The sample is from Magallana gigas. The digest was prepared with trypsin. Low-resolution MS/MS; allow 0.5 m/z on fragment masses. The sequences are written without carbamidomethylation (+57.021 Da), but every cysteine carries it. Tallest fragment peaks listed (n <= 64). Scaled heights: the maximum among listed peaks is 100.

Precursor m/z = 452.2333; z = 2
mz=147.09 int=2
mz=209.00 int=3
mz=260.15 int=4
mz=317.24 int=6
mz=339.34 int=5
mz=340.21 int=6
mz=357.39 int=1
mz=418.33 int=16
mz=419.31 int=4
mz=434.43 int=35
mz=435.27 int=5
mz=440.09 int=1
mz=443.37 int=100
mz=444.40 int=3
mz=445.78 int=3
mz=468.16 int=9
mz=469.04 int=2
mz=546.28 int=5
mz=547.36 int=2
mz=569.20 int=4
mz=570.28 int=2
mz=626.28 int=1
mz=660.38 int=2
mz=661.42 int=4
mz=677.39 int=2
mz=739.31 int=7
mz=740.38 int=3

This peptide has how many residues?
The peptide has 8 residues.

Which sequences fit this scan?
{"EPMQTGIK": "highly likely, 90%", "QMAESPLK": "less likely, 5%"}
The evidence is split between these peptides.

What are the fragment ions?
y1 (147.09); b2-H2O (209.00); y2 (260.15); y3 (317.24); y6²⁺ (339.34); b3-H2O (340.21); y4 (418.33); y4+i (419.31); precursor-H2O²⁺ (443.37); b4-H2O (468.16); b4-H2O+i (469.04); y5 (546.28); y5+i (547.36); b5-H2O (569.20); b6-H2O (626.28); y6-NH3 (660.38); y6 (677.39); b7-H2O (739.31)

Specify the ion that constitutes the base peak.
For m/z 443.37, the assignment is precursor-H2O²⁺: the whole peptide after loss of water.

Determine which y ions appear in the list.
y1, y2, y3, y4, y5 and y6.

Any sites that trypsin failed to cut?
Missed cleavages: none.

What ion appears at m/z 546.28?
The peak at m/z 546.28 is the ion y5, which here means the last 5 residues (QTGIK), charge 1+.